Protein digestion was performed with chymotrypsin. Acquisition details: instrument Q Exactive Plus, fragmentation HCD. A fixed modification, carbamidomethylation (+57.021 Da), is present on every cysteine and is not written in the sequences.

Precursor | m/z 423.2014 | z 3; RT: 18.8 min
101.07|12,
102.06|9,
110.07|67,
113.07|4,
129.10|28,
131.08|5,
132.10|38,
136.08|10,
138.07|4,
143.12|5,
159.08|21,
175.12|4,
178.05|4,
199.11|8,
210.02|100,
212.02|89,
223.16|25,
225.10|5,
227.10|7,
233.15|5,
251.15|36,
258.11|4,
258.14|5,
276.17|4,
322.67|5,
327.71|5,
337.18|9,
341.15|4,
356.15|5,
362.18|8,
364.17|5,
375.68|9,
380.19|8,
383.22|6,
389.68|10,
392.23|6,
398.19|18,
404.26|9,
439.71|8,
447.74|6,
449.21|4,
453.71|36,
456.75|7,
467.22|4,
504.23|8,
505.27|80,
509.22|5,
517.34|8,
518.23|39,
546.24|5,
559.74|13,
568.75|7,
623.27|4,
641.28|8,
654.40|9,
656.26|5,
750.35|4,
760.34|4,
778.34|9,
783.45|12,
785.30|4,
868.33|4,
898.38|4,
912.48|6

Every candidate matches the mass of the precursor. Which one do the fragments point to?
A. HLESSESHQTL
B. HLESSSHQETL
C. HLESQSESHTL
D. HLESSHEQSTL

Candidate B: HLESSSHQETL. Per candidate, the matched b and y ions number 8 for A, 12 for B, 9 for C and 8 for D.

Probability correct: 0.99
Identified fragments: 110.07 = H immonium, 518.23 = b(9)(2+), 132.10 = y(1), 453.71 = b(8)(2+), 251.15 = b(2), 223.16 = a(2), 559.74 = b(10)-H2O(2+), 101.07 = Q immonium, 389.68 = b(7)(2+), 778.34 = b(7), 102.06 = E immonium, 362.18 = b(3)-H2O, 641.28 = b(6), 380.19 = b(3), 568.75 = b(10)(2+), 233.15 = y(2), 509.22 = y(9)(2+), 449.21 = b(4)-H2O, 623.27 = b(6)-H2O, 760.34 = b(7)-H2O, 750.35 = a(7), 467.22 = b(4)